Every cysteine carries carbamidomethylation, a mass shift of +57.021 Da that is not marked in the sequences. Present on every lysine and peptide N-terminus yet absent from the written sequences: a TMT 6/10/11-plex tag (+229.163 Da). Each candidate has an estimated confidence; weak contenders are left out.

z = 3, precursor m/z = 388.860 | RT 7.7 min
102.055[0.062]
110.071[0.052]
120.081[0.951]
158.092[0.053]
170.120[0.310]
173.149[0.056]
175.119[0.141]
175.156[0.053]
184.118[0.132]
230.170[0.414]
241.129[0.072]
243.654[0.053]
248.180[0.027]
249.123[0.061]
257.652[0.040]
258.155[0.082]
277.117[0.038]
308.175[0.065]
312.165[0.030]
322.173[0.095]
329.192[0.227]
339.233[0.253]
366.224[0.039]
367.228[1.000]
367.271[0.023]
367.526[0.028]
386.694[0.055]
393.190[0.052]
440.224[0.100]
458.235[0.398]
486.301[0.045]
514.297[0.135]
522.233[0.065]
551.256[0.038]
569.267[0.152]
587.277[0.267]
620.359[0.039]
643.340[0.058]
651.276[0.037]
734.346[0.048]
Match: HFEEAM(ox)R
Est. probability: 0.99
Molecular formula: C47[13C]4H78N13[15N]O15S; Monoisotopic mass: 1163.5596 Da; Cleavages seen: 5 of 6; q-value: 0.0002; From protein: Putative cell division control protein (CTHT_0027280, G0S6Y2); Organism: Chaetomium thermophilum; Neutral mass: 1163.558 Da; Stretches of unproven order: A5-M6
Fragment matches:
102.055[0.062] Imm-E
110.071[0.052] Imm-H
120.081[0.951] Imm-F
158.092[0.053] y1-NH3+
170.120[0.310] n/a
173.149[0.056] n/a
175.119[0.141] y1+
175.156[0.053] n/a
184.118[0.132] b1++
230.170[0.414] tag ion
241.129[0.072] n/a
243.654[0.053] n/a
248.180[0.027] n/a
249.123[0.061] int FE-CO
257.652[0.040] b2++
258.155[0.082] y2-CH4SO+
277.117[0.038] int FE
308.175[0.065] n/a
312.165[0.030] n/a
322.173[0.095] b3++
329.192[0.227] y3-CH4SO+
339.233[0.253] a1+
366.224[0.039] n/a
367.228[1.000] b1+
367.271[0.023] n/a
367.526[0.028] prec-CH4SO+++
386.694[0.055] b4++
393.190[0.052] y3+
440.224[0.100] n/a
458.235[0.398] y4-CH4SO+
486.301[0.045] a2+
514.297[0.135] b2+
522.233[0.065] y4+
551.256[0.038] n/a
569.267[0.152] n/a
587.277[0.267] y5-CH4SO+
620.359[0.039] n/a
643.340[0.058] b3+
651.276[0.037] y5+
734.346[0.048] y6-CH4SO+

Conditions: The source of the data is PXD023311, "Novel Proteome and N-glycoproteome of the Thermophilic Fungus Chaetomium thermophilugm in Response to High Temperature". The sample material stems from Thermochaetoides thermophila. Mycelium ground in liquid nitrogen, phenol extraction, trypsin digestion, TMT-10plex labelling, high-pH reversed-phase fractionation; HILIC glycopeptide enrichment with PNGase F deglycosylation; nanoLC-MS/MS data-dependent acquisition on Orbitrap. Experimental condition: strain: CGMCC 3.17990; material: mycelium; medium: CCM medium; time: 3 days growth; temperature: 30, 50 and 55 °C mixed in one TMT set; fraction: 9. Digestion of the proteins employed trypsin. Setup: Q Exactive Plus, HCD.